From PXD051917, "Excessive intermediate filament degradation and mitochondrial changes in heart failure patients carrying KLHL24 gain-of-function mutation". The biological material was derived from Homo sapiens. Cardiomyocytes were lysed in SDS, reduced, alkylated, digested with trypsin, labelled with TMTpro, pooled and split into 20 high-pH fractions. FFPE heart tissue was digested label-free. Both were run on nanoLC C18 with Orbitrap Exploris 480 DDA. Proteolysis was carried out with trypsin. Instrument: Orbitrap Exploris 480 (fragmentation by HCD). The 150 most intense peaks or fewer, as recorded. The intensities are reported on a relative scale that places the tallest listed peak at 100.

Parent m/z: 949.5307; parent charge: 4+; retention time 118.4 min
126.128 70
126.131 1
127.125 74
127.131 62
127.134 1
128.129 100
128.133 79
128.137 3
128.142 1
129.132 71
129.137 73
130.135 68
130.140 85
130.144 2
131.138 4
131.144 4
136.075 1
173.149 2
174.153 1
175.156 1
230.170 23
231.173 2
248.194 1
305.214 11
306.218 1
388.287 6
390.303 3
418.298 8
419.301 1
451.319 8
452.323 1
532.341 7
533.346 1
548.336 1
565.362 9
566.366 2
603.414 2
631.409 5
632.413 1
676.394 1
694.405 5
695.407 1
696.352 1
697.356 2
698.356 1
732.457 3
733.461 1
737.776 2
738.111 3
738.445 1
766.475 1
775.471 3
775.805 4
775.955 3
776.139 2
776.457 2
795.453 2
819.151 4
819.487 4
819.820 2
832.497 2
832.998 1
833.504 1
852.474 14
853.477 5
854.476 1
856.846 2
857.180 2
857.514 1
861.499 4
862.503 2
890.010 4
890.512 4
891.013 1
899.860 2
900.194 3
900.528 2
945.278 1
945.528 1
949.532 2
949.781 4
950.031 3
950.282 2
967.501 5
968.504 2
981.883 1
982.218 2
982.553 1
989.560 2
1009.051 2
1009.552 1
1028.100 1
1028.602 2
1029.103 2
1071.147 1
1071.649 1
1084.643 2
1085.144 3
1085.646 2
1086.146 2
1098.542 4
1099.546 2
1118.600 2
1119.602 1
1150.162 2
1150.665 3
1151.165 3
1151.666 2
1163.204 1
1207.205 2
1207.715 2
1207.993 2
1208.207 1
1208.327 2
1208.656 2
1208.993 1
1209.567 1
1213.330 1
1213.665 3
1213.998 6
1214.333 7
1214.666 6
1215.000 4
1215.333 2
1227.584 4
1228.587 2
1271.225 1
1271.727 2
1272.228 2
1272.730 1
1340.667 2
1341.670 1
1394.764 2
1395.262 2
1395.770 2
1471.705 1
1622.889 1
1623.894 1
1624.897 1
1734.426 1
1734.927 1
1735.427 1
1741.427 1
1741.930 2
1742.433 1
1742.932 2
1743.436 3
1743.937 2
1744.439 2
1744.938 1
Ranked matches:
- [TMTpro]-LNVTEQEK[TMTpro]IDK[TMTpro]LMIEMDGTENK[TMTpro] - firm
Theoretical neutral mass: 3794.0952 Da; Mass error: -0.4 ppm; Matched intensity: 87%; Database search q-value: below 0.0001; Observed mass: 3794.094 Da
Annotation: 126.128 (reporter), 126.131 (reporter), 127.125 (reporter), 127.131 (reporter), 127.134 (reporter), 128.129 (reporter), 128.133 (reporter), 128.137 (reporter), 128.142 (reporter), 129.132 (reporter), 129.137 (reporter), 130.135 (reporter), 130.140 (reporter), 130.144 (reporter), 131.138 (reporter), 131.144 (reporter), 305.214 (tag ion), 306.218 (tag ion isotope), 390.303 (a1), 418.298 (b1), 419.301 (b1 isotope), 451.319 (y1), 452.323 (y1 isotope), 532.341 (b2), 533.346 (b2 isotope), 548.336 (y2-NH3), 565.362 (y2), 566.366 (y2 isotope), 603.414 (a3), 631.409 (b3), 632.413 (b3 isotope), 676.394 (y3-H2O), 694.405 (y3), 695.407 (y3 isotope), 732.457 (b4), 733.461 (b4 isotope), 737.776 (b11+++), 738.111 (b11+++ isotope), 738.445 (b11+++ 2nd isotope), 775.471 (b12+++), 775.805 (b12+++ isotope), 775.955 (b8++), 776.139 (b12+++ 2nd isotope), 776.457 (b8++ isotope), 795.453 (y4), 819.151 (b13+++), 819.487 (b13+++ isotope), 819.820 (b13+++ 2nd isotope), 832.497 (b9++), 832.998 (b9++ isotope), 833.504 (a5), 852.474 (y5), 853.477 (y5 isotope), 854.476 (y5 2nd isotope), 856.846 (b14+++), 857.180 (b14+++ isotope), 857.514 (b14+++ 2nd isotope), 861.499 (b5), 862.503 (b5 isotope), 890.010 (b10++), 890.512 (b10++ isotope), 891.013 (b10++ 2nd isotope), 899.860 (b15+++), 900.194 (b15+++ isotope), 900.528 (b15+++ 2nd isotope), 945.278 (precursor-NH3++++), 945.528 (precursor-NH3++++ isotope), 949.532 (precursor++++), 949.781 (precursor++++ isotope), 950.031 (precursor++++ 2nd isotope), 950.282 (precursor++++ 3rd isotope), 967.501 (y6), 968.504 (y6 isotope), 981.883 (b17+++), 982.218 (b17+++ isotope), 982.553 (b17+++ 2nd isotope), 989.560 (b6), 1009.051 (y12++), 1009.552 (y12++ isotope), 1098.542 (y7), 1099.546 (y7 isotope), 1118.600 (b7), 1119.602 (b7 isotope), 1209.567 (y8-H2O), 1227.584 (y8), 1228.587 (y8 isotope), 1340.667 (y9), 1341.670 (y9 isotope), 1394.764 (y16-H2O++), 1395.262 (y16-H2O++ isotope), 1395.770 (y16-H2O++ 2nd isotope), 1471.705 (y10)